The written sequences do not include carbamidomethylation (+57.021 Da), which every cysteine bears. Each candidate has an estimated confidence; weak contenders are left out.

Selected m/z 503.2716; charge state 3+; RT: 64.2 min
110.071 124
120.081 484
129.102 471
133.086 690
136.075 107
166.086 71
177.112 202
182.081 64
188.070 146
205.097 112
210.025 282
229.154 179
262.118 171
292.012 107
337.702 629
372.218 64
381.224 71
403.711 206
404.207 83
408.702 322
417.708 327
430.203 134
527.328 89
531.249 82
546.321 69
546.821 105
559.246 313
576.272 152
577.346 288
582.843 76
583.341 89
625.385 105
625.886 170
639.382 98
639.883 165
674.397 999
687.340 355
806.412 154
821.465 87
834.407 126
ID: RSGEEKFPGVVRF [99%]
Precursor error: -0.9 ppm; Share of listed intensity explained: 51%; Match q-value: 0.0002; From protein: Ubiquitin carboxyl-terminal hydrolase CYLD (CYLD, Q9NQC7); Taxon: Homo sapiens; Precursor neutral mass: 1506.793 Da; Order not fixed by the main ion series: R1-E4, G9-R12
Matched peaks: 674.40 is y6 | 337.70 is y6²⁺ | 120.08 is Imm-F | 687.34 is b6 | 417.71 is b7²⁺ | 408.70 is b7-H2O²⁺ | 559.25 is b5 | 577.35 is y5 | 806.41 is a7 | 430.20 is b4 | 834.41 is b7 | 821.47 is y7 | 531.25 is a5 | 166.09 is y1

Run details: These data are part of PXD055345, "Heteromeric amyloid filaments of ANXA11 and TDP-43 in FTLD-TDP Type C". The sample is from Homo sapiens. Sarkosyl-insoluble filaments, HFIP disassembly, urea, reduction/alkylation, chymotrypsin digestion, STAGE-tip fractionation (5-60% MeCN), nanoLC C18, Q Exactive Plus, DDA top15. The sample: material: prefrontal cortex, sarkosyl-insoluble filament extract; clinical group: FTLD-TDP type C; extract: sarkosyl-insoluble, chymotrypsin digest; fraction: 4. enzyme=chymotrypsin. Recorded with HCD fragmentation (instrument: Q Exactive Plus).